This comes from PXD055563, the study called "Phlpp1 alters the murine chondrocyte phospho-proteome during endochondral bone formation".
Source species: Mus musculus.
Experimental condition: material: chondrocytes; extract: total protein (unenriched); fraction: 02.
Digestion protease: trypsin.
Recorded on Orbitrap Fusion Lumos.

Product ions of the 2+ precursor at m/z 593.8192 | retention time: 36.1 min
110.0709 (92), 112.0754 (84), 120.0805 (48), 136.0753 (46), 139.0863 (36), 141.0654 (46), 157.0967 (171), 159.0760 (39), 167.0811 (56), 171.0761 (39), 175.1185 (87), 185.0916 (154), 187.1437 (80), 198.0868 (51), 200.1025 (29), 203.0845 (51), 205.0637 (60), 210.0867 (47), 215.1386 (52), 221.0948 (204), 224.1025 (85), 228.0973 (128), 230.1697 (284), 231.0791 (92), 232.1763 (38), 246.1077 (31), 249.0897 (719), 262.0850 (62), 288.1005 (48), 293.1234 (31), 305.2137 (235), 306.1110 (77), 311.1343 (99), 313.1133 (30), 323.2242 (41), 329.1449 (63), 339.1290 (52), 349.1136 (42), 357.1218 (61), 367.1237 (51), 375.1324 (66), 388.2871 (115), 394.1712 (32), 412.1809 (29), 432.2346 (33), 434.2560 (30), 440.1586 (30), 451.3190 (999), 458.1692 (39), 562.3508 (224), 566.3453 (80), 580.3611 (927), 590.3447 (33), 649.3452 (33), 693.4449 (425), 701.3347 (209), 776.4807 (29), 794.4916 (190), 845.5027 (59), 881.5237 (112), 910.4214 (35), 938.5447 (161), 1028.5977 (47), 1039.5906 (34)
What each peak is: 451.3190 (y1), 580.3611 (y2), 693.4449 (y3), 794.4916 (y4), 881.5237 (y5), 938.5447 (y6), 1039.5906 (y7), 249.0897 (b2), 306.1110 (b3), 562.3508 (y2-H2O), 776.4807 (y4-H2O), 185.0916 (b2-CH4SO), 231.0791 (b2-H2O), 288.1005 (b3-H2O), 329.1449 (b4-CH4SO), 375.1324 (b4-H2O), 221.0948 (a2), 141.0654 (internal TG-H2O), 159.0760 (internal TG), 187.1437 (internal TL-CO), 215.1386 (internal TL), 228.0973 (internal TGS-H2O), 246.1077 (internal TGS), 305.2137 (intact tag)
Putative peptide: M(ox)TGSTLEK(tmtpro) (99%)
Mods: oxidation on M1 and a TMTpro tag on K8; Molecular formula: C43[13C]7H88N10[15N]2O18S; Monoisotopic mass: 1185.6236 Da; Precursor error: +0.2 ppm; Order not fixed by the main ion series: none